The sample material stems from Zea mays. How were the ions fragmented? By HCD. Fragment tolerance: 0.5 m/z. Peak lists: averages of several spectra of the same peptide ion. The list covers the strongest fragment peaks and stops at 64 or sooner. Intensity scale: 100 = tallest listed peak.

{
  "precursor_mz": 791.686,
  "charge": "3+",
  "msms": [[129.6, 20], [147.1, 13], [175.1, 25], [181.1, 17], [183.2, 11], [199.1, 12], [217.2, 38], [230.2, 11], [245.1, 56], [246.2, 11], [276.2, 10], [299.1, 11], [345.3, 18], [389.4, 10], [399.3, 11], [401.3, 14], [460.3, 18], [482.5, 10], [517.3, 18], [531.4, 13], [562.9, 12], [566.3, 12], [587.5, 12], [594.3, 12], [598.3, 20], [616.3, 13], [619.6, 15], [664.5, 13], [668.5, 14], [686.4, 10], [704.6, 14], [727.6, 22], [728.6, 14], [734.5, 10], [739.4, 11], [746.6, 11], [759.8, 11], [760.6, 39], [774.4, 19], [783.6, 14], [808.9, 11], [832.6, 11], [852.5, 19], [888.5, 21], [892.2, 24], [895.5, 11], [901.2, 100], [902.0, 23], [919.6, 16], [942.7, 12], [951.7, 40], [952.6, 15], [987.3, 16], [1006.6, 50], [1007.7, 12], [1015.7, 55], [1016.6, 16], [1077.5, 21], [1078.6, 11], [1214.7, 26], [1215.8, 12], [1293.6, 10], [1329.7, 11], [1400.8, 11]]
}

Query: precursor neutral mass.
M = (m/z − 1.00728) × 3 = 2372.036 Da.

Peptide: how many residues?
24 residues long.

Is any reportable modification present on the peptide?
None to report.

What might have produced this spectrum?
DEVGATPSTDADHASSSEVGDVAR
Confidence: confident

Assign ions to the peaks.
y1 +R 175.1
y2 +A 246.2
y3 +V 345.3
y4 +D 460.3
y5 +G 517.3
y6 +V 616.3
y8 +SE 832.6
y9 +S 919.6
y10 +S 1006.6
y11 +A 1077.5
y12 +H 1214.7
y13 +D 1329.7
y14 +A 1400.8
y16++ +TD 808.9
y17++ +S 852.5
y18++ +P 901.2
y19++ +T 951.7
y20++ +A 987.3
y21++ +G 1015.7
b2 +DE 245.1
b4 +VG 401.3
b8-H2O 739.4
a2 217.2
y10 13C 1007.7
y11 13C 1078.6
y12 13C 1215.8

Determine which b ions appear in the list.
b2 and b4.

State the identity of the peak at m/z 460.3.
At m/z 460.3 the ion is y4, which denotes the last 4 residues (DVAR), charge 1+.

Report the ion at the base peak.
Ion: y18++. m/z: 901.2. Corresponds to the last 18 residues (PSTDADHASSSEVGDVAR), charge 2+.